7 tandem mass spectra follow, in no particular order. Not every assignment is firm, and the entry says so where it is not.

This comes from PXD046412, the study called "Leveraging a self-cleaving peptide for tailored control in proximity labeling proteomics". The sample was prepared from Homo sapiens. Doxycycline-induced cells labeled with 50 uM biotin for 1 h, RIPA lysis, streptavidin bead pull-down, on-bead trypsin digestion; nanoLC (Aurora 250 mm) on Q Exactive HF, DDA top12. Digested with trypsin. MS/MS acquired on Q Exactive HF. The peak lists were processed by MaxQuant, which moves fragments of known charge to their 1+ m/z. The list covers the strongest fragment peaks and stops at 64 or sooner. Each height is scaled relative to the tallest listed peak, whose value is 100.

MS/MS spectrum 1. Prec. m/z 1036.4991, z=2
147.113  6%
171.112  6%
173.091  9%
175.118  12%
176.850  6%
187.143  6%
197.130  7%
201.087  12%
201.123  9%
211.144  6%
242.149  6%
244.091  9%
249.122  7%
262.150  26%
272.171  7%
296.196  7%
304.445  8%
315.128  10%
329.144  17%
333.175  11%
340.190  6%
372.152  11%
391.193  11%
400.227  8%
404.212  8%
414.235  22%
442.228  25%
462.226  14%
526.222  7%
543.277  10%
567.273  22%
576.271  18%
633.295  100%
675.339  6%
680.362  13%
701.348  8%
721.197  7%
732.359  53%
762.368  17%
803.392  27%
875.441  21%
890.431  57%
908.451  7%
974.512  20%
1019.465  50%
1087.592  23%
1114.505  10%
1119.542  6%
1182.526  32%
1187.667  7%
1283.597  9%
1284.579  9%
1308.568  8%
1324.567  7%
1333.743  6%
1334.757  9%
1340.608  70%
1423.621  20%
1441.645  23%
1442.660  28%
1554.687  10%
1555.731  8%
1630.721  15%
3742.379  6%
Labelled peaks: 175.118 = y1+, 262.150 = y2+, 675.339 = y6+, 762.368 = y7+, 875.441 = y8+, 974.512 = y9+, 1087.592 = y10+, 1333.743 = y12+, 543.277 = y5-NH3+, 1334.757 = y12+ M+1
Proposed sequence: EEADEYFVIVLSDANLSR selected as M+2
Probability correct: 0.90
PTMs: none | Matched intensity: 15% | Bond coverage: 8 of 17 | Organism: Homo sapiens | Precursor neutral mass: 2070.984 Da (M+2 peak)

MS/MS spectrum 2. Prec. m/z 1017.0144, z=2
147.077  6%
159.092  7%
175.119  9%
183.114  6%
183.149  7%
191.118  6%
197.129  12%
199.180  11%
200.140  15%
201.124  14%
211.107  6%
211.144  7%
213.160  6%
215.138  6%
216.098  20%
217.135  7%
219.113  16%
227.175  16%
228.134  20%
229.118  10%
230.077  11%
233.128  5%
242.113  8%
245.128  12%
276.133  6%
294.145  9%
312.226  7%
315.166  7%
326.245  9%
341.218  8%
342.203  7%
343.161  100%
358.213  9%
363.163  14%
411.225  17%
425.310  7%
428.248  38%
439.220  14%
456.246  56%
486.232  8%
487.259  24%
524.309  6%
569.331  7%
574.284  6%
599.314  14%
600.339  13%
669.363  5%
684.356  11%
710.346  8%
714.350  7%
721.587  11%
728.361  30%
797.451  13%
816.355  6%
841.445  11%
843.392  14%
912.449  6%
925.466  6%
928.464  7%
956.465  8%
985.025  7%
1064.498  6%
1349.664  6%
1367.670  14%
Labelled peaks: 147.077 = y2+, 294.145 = y3+, 1349.664 = y13+, 229.118 = b2+, 343.161 = b3+, 456.246 = b4+, 569.331 = b5+, 684.356 = b6+, 925.466 = b9+, 276.133 = y3-H2O+, 211.107 = b2-H2O+, 439.220 = b4-NH3+, 201.124 = a2+, 315.166 = a3+, 428.248 = a4+, 242.113 = internal PGS, 341.218 = internal NLI, 342.203 = internal LID, 358.213 = internal PFL, 486.232 = internal PGSPF, 487.259 = internal PFLE, 600.339 = internal PFLEL
Proposed sequence: IDNLIDPGSPFLELSQFAG
Probability correct: 0.90
PTMs: none | Precursor error: -0.5 ppm | Matched intensity: 46% | Bond coverage: 8 of 18 | Organism: Homo sapiens | Precursor neutral mass: 2032.014 Da

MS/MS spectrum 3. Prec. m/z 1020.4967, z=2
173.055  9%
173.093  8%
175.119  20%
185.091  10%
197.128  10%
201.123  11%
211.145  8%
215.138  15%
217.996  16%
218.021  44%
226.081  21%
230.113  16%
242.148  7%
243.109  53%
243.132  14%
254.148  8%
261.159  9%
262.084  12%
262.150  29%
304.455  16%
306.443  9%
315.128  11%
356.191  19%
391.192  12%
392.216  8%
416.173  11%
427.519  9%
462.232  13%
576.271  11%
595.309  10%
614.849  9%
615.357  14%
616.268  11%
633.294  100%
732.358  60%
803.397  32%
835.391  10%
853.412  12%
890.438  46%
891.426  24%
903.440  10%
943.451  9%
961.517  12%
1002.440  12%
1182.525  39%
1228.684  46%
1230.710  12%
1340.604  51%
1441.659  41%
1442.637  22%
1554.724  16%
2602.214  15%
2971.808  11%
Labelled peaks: 175.119 = y1+, 262.150 = y2+, 215.138 = b2+, 943.451 = b9+, 1340.604 = b13+, 197.128 = b2-H2O+
Proposed sequence: LTEGQGS[Formyl]EIQPGDLDPLSR
Probability correct: 0.20
Runners-up: TQQPGQRADPPNATASASSR (0.15)
Precursor neutral mass: 2038.979 Da

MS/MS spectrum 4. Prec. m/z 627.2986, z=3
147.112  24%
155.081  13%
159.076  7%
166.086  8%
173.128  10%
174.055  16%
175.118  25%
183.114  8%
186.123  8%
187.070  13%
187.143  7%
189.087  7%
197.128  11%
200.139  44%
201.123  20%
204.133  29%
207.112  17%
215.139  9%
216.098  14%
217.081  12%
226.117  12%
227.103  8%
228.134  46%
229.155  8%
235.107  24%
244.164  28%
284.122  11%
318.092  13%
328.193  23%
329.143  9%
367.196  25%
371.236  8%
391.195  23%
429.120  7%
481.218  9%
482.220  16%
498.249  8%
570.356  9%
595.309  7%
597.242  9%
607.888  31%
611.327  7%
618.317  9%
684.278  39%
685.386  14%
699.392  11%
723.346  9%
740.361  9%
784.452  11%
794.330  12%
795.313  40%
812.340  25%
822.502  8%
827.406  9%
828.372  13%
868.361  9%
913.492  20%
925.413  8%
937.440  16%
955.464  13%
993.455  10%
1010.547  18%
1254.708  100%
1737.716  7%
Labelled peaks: 147.112 = y1+, 204.133 = y2+, 367.196 = y3+, 482.220 = y4+, 597.242 = y5+, 684.278 = y6+, 812.340 = y7+, 925.413 = y8+, 498.249 = b4+, 611.327 = b5+, 740.361 = b6+, 827.406 = b7+, 955.464 = b8+, 186.123 = y2-H2O+, 794.330 = y7-H2O+, 795.313 = y7-NH3+, 937.440 = b8-H2O+, 318.092 = internal SDD
Proposed sequence: W[Trp->Kynurenin]LHGLESQIQSDDYGK
Probability correct: 0.90
PTMs: oxidation to kynurenine on W1 | Precursor error: -0.4 ppm | Matched intensity: 29% | Bond coverage: 12 of 15 | Organism: Homo sapiens | Precursor neutral mass: 1878.874 Da

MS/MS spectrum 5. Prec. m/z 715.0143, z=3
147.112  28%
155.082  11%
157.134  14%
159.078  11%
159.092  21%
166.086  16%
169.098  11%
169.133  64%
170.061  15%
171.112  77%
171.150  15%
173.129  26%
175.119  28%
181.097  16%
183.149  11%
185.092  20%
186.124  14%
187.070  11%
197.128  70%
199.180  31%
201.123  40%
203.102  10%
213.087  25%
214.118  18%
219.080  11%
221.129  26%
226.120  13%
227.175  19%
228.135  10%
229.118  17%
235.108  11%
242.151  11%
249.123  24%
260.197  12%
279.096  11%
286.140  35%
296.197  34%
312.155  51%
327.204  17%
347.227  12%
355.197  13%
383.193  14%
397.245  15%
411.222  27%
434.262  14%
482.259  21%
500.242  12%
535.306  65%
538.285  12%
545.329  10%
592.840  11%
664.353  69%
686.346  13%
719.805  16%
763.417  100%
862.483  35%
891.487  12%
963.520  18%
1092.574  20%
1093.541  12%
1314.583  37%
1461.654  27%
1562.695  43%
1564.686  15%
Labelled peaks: 147.112 = y1+, 260.197 = y2+, 347.227 = y3+, 434.262 = y4+, 535.306 = y5+, 664.353 = y6+, 763.417 = y7+, 862.483 = y8+, 963.520 = y9+, 1092.574 = y10+, 1314.583 = y11+, 1461.654 = y12+, 1562.695 = y13+, 171.112 = b2+, 286.140 = b3+, 383.193 = b4+, 482.259 = b5+, 538.285 = y10-NH3++, 355.197 = a4+, 169.133 = internal PV-CO, 173.129 = internal VT-CO, 185.092 = internal DP-CO, 187.070 = internal AD, 197.128 = internal PV, 201.123 = internal VT, 213.087 = internal DP, 221.129 = internal TF-CO, 229.118 = internal VE, 249.123 = internal TF, 296.197 = internal PVV, 312.155 = internal DPV, 397.245 = internal PVVT, 411.222 = internal DPVV
Proposed sequence: VADPVVTFC[+119.0041]ETVVETSSLK
Probability correct: 0.40
Precursor neutral mass: 2142.021 Da

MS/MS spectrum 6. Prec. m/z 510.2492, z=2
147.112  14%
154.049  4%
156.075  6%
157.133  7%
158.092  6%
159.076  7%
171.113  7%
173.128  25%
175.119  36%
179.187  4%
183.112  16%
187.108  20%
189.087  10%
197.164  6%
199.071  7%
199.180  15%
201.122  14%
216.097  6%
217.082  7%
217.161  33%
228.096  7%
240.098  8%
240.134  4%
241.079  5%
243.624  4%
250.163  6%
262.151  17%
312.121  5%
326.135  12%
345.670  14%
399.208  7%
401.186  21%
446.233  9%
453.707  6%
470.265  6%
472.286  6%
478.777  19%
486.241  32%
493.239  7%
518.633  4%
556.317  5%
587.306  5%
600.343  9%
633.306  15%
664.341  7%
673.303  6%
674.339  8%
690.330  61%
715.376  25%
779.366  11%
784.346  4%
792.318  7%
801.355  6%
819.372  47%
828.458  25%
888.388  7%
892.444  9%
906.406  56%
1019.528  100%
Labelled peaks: 175.119 = y1+, 262.151 = y2+, 399.208 = y3+, 486.241 = y4+, 243.624 = y4++, 633.306 = y5+, 690.330 = y6+, 345.670 = y6++, 819.372 = y7+, 906.406 = y8+, 453.707 = y8++, 201.122 = b2+, 158.092 = y1-NH3+, 673.303 = y6-NH3+, 801.355 = y7-H2O+, 401.186 = y7-H2O++, 888.388 = y8-H2O+, 183.112 = b2-H2O+, 173.128 = a2+, 189.087 = internal SE-CO, 199.071 = internal SE-H2O, 217.082 = internal SE
Proposed sequence: LSEGFSHSR
Probability correct: 0.99
PTMs: none | Precursor error: +0.6 ppm | Matched intensity: 49% | Bond coverage: 8 of 8 | Organism: Homo sapiens | Precursor neutral mass: 1018.484 Da

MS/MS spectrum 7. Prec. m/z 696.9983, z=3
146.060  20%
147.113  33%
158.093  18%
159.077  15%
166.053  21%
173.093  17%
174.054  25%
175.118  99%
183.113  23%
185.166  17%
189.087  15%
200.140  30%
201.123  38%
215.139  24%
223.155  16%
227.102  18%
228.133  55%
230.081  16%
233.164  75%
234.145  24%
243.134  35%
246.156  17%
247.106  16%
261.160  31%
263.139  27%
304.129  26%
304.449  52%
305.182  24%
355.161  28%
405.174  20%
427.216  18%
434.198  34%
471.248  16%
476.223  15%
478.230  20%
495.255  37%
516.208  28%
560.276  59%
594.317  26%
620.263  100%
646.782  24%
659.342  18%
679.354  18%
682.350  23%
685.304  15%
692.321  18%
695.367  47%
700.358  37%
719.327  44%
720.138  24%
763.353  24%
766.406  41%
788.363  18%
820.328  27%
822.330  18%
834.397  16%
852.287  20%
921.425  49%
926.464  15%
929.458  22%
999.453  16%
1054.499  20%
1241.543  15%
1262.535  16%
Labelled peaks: 147.113 = y1+, 234.145 = y2+, 305.182 = y3+, 495.255 = y4+, 594.317 = y5+, 695.367 = y6+, 766.406 = y7+, 929.458 = y8+, 261.160 = b2+, 478.230 = y4-NH3+, 233.164 = a2+
Proposed sequence: LFTAHNNM[Oxidation]TNYATVW[Trp->Kynurenin]ASK
Probability correct: 0.90
PTMs: oxidation on M8 and oxidation to kynurenine on W15 | Precursor error: -0.2 ppm | Matched intensity: 21% | Bond coverage: 9 of 17 | Organism: Homo sapiens | Precursor neutral mass: 2087.973 Da